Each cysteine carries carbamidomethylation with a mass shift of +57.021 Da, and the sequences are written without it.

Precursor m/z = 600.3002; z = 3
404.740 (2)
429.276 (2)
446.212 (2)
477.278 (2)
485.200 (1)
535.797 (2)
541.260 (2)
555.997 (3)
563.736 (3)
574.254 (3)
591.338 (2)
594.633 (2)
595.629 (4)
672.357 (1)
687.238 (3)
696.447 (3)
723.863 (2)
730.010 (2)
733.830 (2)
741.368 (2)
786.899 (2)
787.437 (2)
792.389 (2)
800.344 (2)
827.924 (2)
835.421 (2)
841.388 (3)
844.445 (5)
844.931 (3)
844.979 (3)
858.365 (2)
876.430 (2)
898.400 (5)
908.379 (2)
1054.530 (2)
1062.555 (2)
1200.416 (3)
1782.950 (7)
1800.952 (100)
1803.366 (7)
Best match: NTHCSSLPHYQKLK[+86.0368]
Confidence: doubtful, 25%
Not ruled out: NTHCSSLPHYQK[+86.0368]LK (doubtful, 10%)
The doubt is over which residue is modified.
Peak assignments for the leading candidate: {"y9-H2O^2": 591.338, "precursor-NH3^3": 594.633, "y11^2": 723.863, "y12^2": 792.389, "b7": 800.344}

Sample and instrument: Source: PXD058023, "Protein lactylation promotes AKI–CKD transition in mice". The origin of the sample is Mus musculus. Recorded for this sample: material: kidney. Protein cleavage by trypsin. What were the spectra measured on? timsTOF Pro. Processing: isotope clusters collapsed and converted to charge 1; other peaks left as measured.